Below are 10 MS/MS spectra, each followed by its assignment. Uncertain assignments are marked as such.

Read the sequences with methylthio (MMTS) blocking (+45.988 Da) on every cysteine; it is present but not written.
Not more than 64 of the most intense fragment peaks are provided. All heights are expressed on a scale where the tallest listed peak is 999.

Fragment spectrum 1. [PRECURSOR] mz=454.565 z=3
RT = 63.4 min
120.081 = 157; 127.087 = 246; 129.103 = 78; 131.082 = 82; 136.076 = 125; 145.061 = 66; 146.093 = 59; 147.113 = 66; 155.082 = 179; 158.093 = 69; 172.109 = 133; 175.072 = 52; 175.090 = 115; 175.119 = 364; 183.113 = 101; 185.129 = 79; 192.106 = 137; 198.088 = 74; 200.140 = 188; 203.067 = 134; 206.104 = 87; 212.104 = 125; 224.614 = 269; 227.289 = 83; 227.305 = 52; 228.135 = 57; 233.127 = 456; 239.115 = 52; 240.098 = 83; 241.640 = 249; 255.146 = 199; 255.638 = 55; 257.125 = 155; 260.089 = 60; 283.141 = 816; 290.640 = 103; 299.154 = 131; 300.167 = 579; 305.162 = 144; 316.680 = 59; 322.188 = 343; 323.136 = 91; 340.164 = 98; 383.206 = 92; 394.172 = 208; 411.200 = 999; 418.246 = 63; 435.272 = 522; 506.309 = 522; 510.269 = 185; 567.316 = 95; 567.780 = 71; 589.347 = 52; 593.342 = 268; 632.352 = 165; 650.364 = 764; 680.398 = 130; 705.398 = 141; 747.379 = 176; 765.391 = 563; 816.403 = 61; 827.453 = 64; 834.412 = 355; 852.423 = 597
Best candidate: (+26)-AGQQVSDGSALFR - 85%
Intensity explained: 68%; Neutral mass: 1360.673 Da
Explained peaks:
| m/z | ion |
|---|---|
| 120.08 | imm(F) |
| 127.09 | a2 |
| 145.06 | internal-GS |
| 155.08 | b2 |
| 158.09 | y1-NH3 |
| 175.07 | internal-SD-CO |
| 175.12 | y1 |
| 185.13 | internal-AL |
| 200.14 | internal-QV-CO |
| 203.07 | internal-SD |
| 228.14 | internal-QV |
| 255.15 | a3 |
| 257.13 | internal-QQ |
| 260.09 | internal-SDG |
| 283.14 | b3 |
| 305.16 | y2-NH3 |
| 316.68 | y6-H2O^2 |
| 322.19 | y2 |
| 383.21 | a4 |
| 394.17 | b4-NH3 |
| 411.20 | b4 |
| 418.25 | y3-NH3 |
| 435.27 | y3 |
| 506.31 | y4 |
| 510.27 | b5 |
| 593.34 | y5 |
| 632.35 | y6-H2O |
| 650.36 | y6 |
| 747.38 | y7-H2O |
| 765.39 | y7 |
| 834.41 | y8-H2O |
| 852.42 | y8 |

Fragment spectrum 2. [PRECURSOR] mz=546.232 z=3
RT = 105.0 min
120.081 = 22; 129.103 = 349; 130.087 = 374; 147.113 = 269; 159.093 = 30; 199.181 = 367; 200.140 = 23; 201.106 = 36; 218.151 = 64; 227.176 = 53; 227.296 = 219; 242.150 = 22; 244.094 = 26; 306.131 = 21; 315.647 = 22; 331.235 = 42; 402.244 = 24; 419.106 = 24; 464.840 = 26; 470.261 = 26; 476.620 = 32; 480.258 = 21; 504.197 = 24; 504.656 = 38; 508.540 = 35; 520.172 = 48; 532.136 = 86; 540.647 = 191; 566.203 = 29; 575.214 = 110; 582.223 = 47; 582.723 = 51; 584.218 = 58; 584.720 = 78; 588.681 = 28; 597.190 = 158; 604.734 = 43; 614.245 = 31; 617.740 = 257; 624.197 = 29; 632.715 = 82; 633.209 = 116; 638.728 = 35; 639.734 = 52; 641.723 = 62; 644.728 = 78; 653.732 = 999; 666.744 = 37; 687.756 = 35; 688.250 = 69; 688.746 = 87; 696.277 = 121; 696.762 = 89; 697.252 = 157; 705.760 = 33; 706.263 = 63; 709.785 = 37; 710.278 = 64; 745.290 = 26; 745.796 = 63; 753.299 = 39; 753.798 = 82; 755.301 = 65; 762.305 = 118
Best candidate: LIQDWFCNSDIAK plus a calcium ion in place of two protons (+37.947 Da), site not determined - 90%
Neutral mass: 1635.674 Da
Explained peaks:
| m/z | ion |
|---|---|
| 120.08 | imm(F) |
| 129.10 | y1-H2O |
| 130.09 | y1-NH3 |
| 147.11 | y1 |
| 159.09 | imm(W) |
| 199.18 | a2 |
| 200.14 | y2-H2O |
| 218.15 | y2 |
| 227.18 | b2 |
| 331.24 | y3 |
| 470.26 | b4 |
| 508.54 | y12^3 |
| 575.21 | y9-H2O^2 |
| 584.22 | y9^2 |
| 584.72 | y9^2 M+1 |
| 696.76 | y11-H2O^2 |
| 697.25 | y11-NH3^2 |
| 705.76 | y11^2 |
| 753.30 | y12-H2O^2 |
| 753.80 | y12-NH3^2 |
| 762.31 | y12^2 |

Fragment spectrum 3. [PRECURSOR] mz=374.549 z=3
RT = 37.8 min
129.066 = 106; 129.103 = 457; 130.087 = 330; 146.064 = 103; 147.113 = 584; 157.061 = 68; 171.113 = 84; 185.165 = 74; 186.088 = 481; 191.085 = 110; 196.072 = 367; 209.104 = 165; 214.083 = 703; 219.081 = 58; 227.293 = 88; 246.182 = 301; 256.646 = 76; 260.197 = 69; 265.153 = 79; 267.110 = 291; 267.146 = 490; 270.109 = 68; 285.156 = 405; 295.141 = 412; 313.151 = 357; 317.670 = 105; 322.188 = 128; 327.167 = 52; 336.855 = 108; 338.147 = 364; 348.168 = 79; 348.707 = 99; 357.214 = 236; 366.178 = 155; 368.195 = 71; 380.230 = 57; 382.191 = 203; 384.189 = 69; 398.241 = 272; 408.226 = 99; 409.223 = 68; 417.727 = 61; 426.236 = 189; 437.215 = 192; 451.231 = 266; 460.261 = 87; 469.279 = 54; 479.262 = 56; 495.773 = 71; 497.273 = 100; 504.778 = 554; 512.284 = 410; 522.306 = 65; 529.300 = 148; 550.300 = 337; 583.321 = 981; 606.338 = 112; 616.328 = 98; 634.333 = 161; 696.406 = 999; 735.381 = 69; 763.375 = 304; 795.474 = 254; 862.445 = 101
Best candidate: IGS(-h2o)SVIAHEVK - 45% / IGSS(-h2o)VIAHEVK - 45%
The peaks do not settle the modification site.
Neutral mass: 1120.625 Da
Explained peaks, assuming the first:
| m/z | ion |
|---|---|
| 129.10 | y1-H2O |
| 130.09 | y1-NH3 |
| 147.11 | y1 |
| 171.11 | b2 |
| 196.07 | internal-GS(-h2o)S-H2O |
| 214.08 | internal-GS(-h2o)S |
| 246.18 | y2 |
| 256.65 | y4^2 |
| 313.15 | internal-GS(-h2o)SV |
| 322.19 | internal-IAH |
| 327.17 | b4 |
| 336.86 | y10^3 |
| 338.15 | internal-AHE |
| 348.17 | internal-HEV-H2O |
| 348.71 | y6^2 |
| 357.21 | y3-H2O |
| 366.18 | internal-HEV |
| 398.24 | y7^2 |
| 408.23 | b5-H2O |
| 426.24 | b5 |
| 437.22 | internal-AHEV |
| 451.23 | internal-IAHE |
| 479.26 | b10-H2O^2 |
| 495.77 | y10-H2O^2 |
| 504.78 | y10^2 |
| 512.28 | y4 |
| 583.32 | y5 |
| 696.41 | y6 |
| 795.47 | y7 |

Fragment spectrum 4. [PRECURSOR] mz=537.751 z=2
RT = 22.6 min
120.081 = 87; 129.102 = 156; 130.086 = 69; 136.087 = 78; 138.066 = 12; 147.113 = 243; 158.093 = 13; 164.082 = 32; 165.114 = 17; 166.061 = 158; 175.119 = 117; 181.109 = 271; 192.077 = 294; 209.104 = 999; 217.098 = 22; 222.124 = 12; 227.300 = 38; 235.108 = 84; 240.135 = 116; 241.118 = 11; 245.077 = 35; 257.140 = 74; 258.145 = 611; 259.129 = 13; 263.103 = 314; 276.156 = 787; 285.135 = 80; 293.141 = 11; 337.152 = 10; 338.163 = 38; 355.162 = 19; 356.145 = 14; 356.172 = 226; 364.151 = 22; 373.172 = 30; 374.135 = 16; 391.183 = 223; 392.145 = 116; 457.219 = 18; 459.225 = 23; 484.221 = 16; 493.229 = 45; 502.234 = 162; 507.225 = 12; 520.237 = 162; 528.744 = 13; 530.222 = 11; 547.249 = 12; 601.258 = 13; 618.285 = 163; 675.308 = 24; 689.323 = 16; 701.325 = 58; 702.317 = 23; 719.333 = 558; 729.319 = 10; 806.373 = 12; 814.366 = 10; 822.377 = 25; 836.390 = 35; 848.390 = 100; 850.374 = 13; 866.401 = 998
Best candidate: AHFTASSS(-h2o)ER - 35% / AHFTASSSE(-h2o)R - 25% / AHFTASS(-h2o)SER - 15% / AHFTAS(-h2o)SSER - 15%
The peaks do not settle the modification site.
Organism: Arabidopsis thaliana; Neutral mass: 1073.487 Da
Explained peaks, assuming the first:
| m/z | ion |
|---|---|
| 120.08 | imm(F) |
| 158.09 | y1-NH3 |
| 175.12 | y1 |
| 181.11 | a2 |
| 209.10 | b2 |
| 257.14 | internal-HF-CO |
| 285.14 | internal-HF |
| 338.16 | b3-H2O |
| 356.17 | b3 |
| 457.22 | b4 |
| 493.23 | y9-H2O^2 |
| 502.23 | y9^2 |
| 528.74 | precursor-H2O^2 |
| 530.22 | y5-NH3 |
| 547.25 | y5 |
| 601.26 | y6-NH3 |
| 618.29 | y6 |
| 701.33 | y7-H2O |
| 702.32 | b7 |
| 719.33 | y7 |
| 848.39 | y8-H2O |
| 866.40 | y8 |

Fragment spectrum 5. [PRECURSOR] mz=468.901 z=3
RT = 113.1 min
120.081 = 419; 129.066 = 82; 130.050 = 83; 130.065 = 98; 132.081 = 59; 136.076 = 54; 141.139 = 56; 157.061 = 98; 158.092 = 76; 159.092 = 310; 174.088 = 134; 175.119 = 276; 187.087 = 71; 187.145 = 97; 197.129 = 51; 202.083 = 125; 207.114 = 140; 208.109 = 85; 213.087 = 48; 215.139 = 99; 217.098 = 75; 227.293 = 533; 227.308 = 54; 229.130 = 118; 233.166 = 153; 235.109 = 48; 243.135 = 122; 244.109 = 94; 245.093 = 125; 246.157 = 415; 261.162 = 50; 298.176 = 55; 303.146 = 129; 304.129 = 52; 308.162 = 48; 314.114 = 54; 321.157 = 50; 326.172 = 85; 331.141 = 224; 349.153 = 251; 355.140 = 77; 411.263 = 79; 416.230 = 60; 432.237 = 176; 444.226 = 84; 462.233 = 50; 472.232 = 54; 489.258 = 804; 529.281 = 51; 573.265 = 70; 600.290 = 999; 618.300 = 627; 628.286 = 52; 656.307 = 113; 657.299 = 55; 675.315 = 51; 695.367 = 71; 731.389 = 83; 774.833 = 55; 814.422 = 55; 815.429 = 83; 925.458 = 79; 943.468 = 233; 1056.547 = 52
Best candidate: NSFIET(-h2o)LEGWAR - 75% / NSFIE(-h2o)TLEGWAR - 15%
The peaks do not settle the modification site.
Neutral mass: 1403.681 Da
Explained peaks, assuming the first:
| m/z | ion |
|---|---|
| 120.08 | imm(F) |
| 158.09 | y1-NH3 |
| 159.09 | imm(W) |
| 174.09 | a2 |
| 175.12 | y1 |
| 197.13 | internal-T(-h2o)L |
| 202.08 | b2 |
| 207.11 | internal-SF-CO |
| 208.11 | y3-NH3^2 |
| 213.09 | internal-ET(-h2o) |
| 215.14 | internal-IE-CO |
| 217.10 | internal-SF-H2O |
| 229.13 | y2-NH3 |
| 233.17 | internal-FI-CO |
| 235.11 | internal-SF |
| 243.14 | internal-IE |
| 244.11 | internal-GW |
| 246.16 | y2 |
| 261.16 | internal-FI |
| 308.16 | internal-IET(-h2o)-H2O |
| 321.16 | a3 |
| 326.17 | internal-IET(-h2o) |
| 331.14 | b3-H2O |
| 349.15 | b3 |
| 432.24 | y3 |
| 444.23 | b4-H2O |
| 462.23 | b4 |
| 472.23 | y8^2 |
| 489.26 | y4 |
| 573.27 | b5-H2O |
| 600.29 | y5-H2O |
| 618.30 | y5 |
| 656.31 | b6-H2O |
| 731.39 | y6 |
| 814.42 | y7 |
| 925.46 | y8-H2O |
| 943.47 | y8 |
| 1056.55 | y9 |

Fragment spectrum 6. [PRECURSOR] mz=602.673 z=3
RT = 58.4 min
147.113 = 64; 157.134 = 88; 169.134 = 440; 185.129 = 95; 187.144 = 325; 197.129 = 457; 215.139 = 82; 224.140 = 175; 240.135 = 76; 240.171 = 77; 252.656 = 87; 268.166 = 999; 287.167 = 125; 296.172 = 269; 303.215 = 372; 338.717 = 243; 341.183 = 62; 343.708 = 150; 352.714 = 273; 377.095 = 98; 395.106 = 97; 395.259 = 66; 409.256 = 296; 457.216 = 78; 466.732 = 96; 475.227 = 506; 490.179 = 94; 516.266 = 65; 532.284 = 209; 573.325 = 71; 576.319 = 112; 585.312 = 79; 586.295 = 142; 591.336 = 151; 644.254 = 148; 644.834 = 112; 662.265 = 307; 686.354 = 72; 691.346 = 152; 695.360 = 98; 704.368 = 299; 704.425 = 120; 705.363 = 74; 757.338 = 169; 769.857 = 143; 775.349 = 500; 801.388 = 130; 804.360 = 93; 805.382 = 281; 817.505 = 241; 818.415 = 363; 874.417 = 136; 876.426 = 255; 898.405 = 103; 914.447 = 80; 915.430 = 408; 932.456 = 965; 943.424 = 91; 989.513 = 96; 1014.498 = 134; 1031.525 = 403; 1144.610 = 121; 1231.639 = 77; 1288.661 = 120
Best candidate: RPIHSILIANN(deam)GMAAVK - 98%
Intensity explained: 21%; Neutral mass: 1804.997 Da
Explained peaks:
| m/z | ion |
|---|---|
| 147.11 | y1 |
| 252.66 | b4^2 |
| 287.17 | b5-H2O^2 |
| 296.17 | b5^2 |
| 343.71 | b6-H2O^2 |
| 352.71 | b6^2 |
| 409.26 | b7^2 |
| 573.33 | b5-H2O |
| 576.32 | y6 |
| 591.34 | b5 |
| 691.35 | y7 |
| 704.43 | b6 |
| 805.38 | y8 |
| 817.51 | b7 |
| 876.43 | y9 |
| 989.51 | y10 |

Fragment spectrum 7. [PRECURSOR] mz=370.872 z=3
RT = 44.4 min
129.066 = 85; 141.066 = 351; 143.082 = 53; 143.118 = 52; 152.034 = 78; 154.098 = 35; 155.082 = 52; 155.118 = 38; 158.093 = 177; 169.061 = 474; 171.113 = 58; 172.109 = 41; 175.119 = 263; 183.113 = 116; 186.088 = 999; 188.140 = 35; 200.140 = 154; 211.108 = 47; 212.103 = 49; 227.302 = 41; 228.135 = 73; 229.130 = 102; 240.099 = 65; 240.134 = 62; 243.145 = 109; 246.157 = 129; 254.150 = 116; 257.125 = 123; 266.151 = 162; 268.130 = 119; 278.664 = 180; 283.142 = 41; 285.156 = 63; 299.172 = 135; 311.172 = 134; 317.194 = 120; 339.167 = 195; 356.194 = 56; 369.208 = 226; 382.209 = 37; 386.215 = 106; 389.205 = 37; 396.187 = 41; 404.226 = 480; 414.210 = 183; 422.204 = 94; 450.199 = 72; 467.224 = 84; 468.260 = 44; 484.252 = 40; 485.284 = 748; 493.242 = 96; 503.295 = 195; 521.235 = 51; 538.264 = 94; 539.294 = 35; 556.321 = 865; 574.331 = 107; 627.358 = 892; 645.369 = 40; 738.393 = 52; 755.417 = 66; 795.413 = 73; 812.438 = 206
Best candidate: none found
Neutral mass: 1109.594 Da

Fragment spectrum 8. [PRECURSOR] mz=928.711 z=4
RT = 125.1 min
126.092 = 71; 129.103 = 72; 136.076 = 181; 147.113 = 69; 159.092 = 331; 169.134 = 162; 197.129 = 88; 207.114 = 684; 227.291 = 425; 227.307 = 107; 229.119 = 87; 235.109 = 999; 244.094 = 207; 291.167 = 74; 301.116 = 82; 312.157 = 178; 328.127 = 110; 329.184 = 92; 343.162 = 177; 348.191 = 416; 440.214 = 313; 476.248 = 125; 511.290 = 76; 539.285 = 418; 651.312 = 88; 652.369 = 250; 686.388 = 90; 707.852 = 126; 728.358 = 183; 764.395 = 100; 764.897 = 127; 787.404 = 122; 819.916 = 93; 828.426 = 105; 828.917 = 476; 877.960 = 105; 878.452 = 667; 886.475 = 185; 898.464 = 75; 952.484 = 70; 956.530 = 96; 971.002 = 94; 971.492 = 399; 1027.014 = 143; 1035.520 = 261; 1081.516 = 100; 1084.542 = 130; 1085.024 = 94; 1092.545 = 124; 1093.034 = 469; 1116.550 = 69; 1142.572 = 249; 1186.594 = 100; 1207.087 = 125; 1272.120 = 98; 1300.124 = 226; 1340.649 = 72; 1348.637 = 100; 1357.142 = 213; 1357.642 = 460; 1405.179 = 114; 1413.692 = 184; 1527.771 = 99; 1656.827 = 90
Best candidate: AYIPVDQVINGEEVDQWVEILDN(deam)DRNPIQGGSK - 80% / AYIPVDQVINGEEVDQWVEILDNDRN(deam)PIQGGSK - 15%
The peaks do not settle the modification site.
Neutral mass: 3710.815 Da
Explained peaks, assuming the first:
| m/z | ion |
|---|---|
| 129.10 | y1-H2O |
| 136.08 | imm(Y) |
| 147.11 | y1 |
| 159.09 | imm(W) |
| 169.13 | internal-PV-CO |
| 197.13 | internal-PV |
| 207.11 | a2 |
| 229.12 | internal-EV |
| 235.11 | b2 |
| 244.09 | internal-DQ |
| 291.17 | y3 |
| 301.12 | internal-NGE |
| 312.16 | internal-PVD |
| 343.16 | internal-VDQ |
| 348.19 | b3 |
| 440.21 | internal-PVDQ |
| 476.25 | y5 |
| 539.29 | internal-PVDQV |
| 651.31 | y12^2 |
| 652.37 | internal-PVDQVI |
| 686.39 | y7 |
| 707.85 | y13^2 |
| 764.40 | y14^2 |
| 764.90 | y14^2 M+1 |
| 787.40 | b7 |
| 819.92 | y15-H2O^2 |
| 828.92 | y15^2 |
| 878.45 | y16^2 |
| 886.48 | b8 |
| 956.53 | y9 |
| 971.49 | y17^2 |
| 1027.01 | y18-NH3^2 |
| 1035.52 | y18^2 |
| 1093.03 | y19^2 |
| 1142.57 | y20^2 |
| 1186.59 | y11 |
| 1207.09 | y21^2 |
| 1300.12 | y23^2 |
| 1348.64 | y24-NH3^2 |
| 1357.14 | y24^2 |
| 1357.64 | y24^2 M+1 |
| 1405.18 | y25-NH3^2 |
| 1413.69 | y25^2 |
| 1527.77 | b14 |
| 1656.83 | y15 |

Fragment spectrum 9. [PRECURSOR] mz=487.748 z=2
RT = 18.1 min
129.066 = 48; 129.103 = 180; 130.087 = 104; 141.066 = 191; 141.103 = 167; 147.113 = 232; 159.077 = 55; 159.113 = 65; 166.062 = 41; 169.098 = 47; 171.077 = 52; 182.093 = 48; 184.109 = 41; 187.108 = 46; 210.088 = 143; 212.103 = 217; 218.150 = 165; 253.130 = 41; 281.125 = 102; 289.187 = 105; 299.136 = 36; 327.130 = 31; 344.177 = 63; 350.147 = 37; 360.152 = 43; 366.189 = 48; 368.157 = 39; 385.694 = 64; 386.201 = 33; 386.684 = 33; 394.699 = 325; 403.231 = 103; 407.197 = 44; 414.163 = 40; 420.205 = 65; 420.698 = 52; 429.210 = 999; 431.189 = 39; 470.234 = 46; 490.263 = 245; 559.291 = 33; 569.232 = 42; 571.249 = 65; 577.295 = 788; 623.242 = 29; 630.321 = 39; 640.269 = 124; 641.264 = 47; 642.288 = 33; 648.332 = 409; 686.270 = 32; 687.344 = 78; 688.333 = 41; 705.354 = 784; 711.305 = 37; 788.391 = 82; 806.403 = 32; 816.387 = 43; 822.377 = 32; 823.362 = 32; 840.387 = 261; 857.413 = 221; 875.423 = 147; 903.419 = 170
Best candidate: VST(-h2o)GASSNAAK - 85% / VS(-h2o)TGASSNAAK - 5%
The peaks do not settle the modification site.
Intensity explained: 74%; Neutral mass: 973.481 Da
Explained peaks, assuming the first:
| m/z | ion |
|---|---|
| 129.07 | internal-GA |
| 129.10 | y1-H2O |
| 130.09 | y1-NH3 |
| 141.07 | internal-T(-h2o)G |
| 147.11 | y1 |
| 159.08 | internal-AS |
| 159.11 | a2 |
| 169.10 | b2-H2O |
| 171.08 | internal-ST(-h2o) |
| 187.11 | b2 |
| 212.10 | internal-T(-h2o)GA |
| 218.15 | y2 |
| 289.19 | y3 |
| 299.14 | internal-ST(-h2o)GA |
| 344.18 | y8-H2O^2 |
| 360.15 | internal-ASSN |
| 385.69 | y9-H2O^2 |
| 386.20 | y4-NH3 |
| 394.70 | y9^2 |
| 403.23 | y4 |
| 429.21 | y10-H2O^2 |
| 490.26 | y5 |
| 577.30 | y6 |
| 630.32 | y7-H2O |
| 648.33 | y7 |
| 687.34 | y8-H2O |
| 688.33 | y8-NH3 |
| 705.35 | y8 |
| 788.39 | y9 |
| 857.41 | y10-H2O |
| 875.42 | y10 |

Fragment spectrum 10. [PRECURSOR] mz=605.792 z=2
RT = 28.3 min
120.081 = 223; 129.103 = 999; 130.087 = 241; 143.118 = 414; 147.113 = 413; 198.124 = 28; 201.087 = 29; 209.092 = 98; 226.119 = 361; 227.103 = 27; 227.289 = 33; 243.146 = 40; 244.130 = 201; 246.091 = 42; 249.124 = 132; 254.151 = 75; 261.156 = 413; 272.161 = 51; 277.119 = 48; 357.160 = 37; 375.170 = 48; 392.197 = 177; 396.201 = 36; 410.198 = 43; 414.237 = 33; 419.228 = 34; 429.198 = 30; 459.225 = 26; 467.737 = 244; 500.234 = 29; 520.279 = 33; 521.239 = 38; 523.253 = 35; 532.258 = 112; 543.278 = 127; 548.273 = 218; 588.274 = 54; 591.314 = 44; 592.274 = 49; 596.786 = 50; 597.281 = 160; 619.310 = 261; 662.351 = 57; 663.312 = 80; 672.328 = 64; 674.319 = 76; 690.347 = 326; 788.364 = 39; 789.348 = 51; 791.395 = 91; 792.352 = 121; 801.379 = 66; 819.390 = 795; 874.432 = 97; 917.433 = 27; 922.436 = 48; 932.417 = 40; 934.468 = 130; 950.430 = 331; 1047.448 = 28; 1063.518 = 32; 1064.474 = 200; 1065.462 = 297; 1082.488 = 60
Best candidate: FEK(me)EAAEMNK - 85%
Intensity explained: 78%; Neutral mass: 1209.569 Da
Explained peaks:
| m/z | ion |
|---|---|
| 120.08 | imm(F) |
| 129.10 | y1-H2O |
| 130.09 | y1-NH3 |
| 147.11 | y1 |
| 201.09 | internal-EA |
| 243.15 | y2-H2O |
| 244.13 | y2-NH3 |
| 246.09 | internal-MN |
| 249.12 | a2 |
| 254.15 | internal-EK(me)-H2O |
| 261.16 | y2 |
| 272.16 | internal-EK(me) |
| 277.12 | b2 |
| 375.17 | y3-NH3 |
| 392.20 | y3 |
| 410.20 | b7^2 |
| 414.24 | internal-K(me)EAA |
| 419.23 | b3 |
| 459.23 | y8-NH3^2 |
| 467.74 | y8^2 |
| 520.28 | a4 |
| 521.24 | y4 |
| 523.25 | y9-H2O^2 |
| 532.26 | y9^2 |
| 548.27 | b4 |
| 591.31 | a5 |
| 592.27 | y5 |
| 596.79 | precursor-H2O^2 |
| 597.28 | precursor-NH3^2 |
| 619.31 | b5 |
| 662.35 | a6 |
| 663.31 | y6 |
| 690.35 | b6 |
| 791.40 | a7 |
| 792.35 | y7 |
| 801.38 | b7-H2O |
| 819.39 | b7 |
| 917.43 | y8-NH3 |
| 922.44 | a8 |
| 932.42 | b8-H2O |
| 934.47 | y8 |
| 950.43 | b8 |
| 1047.45 | b9-NH3 |
| 1063.52 | y9 |
| 1064.47 | b9 |

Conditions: Species of origin: Arabidopsis thaliana. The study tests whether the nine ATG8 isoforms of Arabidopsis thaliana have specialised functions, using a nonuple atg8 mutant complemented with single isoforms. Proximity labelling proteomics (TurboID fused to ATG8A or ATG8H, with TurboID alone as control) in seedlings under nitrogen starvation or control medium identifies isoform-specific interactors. Experimental condition: strain: Col-0; material: seedlings, 7-day-old; extract: streptavidin pull-down of biotinylated proteins, on-bead trypsin digest. The protein sample was treated with trypsin for digestion. Run on Orbitrap Exploris 480, fragmented with HCD.